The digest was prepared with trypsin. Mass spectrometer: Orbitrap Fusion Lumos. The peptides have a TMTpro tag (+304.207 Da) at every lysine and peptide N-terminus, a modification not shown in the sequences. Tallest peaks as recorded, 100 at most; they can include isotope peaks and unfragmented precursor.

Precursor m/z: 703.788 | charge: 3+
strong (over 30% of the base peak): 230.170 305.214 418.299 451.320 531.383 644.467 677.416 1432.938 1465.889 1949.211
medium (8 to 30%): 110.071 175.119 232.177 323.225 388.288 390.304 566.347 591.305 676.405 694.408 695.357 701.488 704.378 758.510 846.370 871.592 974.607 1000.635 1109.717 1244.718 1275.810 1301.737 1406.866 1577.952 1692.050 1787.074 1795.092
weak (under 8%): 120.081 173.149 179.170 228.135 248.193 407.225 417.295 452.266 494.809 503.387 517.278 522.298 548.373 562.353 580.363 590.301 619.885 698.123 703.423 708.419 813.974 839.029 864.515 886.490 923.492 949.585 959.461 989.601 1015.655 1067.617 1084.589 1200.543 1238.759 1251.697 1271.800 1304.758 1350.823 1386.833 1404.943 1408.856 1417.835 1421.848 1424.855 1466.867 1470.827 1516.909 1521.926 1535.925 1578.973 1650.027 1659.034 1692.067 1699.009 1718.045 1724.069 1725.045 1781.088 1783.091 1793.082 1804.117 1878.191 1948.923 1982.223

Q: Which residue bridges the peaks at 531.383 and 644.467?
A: The distance between the peaks is 113.084, which fits the residue mass of leucine or isoleucine (L/I), 113.084.

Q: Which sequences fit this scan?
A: LILGGLEKPEK
Confidence: confident, 99%

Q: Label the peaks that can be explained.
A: 677.416 [y3]; 418.299 [b1]; 531.383 [b2]; 451.320 [y1]; 305.214 [tag ion]; 1432.938 [b8]; 644.467 [b3]; 1465.889 [y8]; 390.304 [a1]; 1109.717 [y4]; 1000.635 [b7]; 871.592 [b6]; 1692.050 [y10]; 758.510 [b5]; 701.488 [b4]; 562.353 [y2-H2O]; 1659.034 [b10]; 1238.759 [y5]; 619.885 [y5^2]; 580.363 [y2]; 503.387 [a2]; 1404.943 [a8]; 1408.856 [y7]; 228.135 [LGG internal]

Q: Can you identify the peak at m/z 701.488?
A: You are looking at b4 at m/z 701.488, which corresponds to the first 4 residues (LILG), charge 1+.

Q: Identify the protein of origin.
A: Microsomal triglyceride transfer protein large subunit (Mttp, O08601), residues 456 to 466.

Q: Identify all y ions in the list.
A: y1, y2, y3, y4, y5, y7, y8 and y10.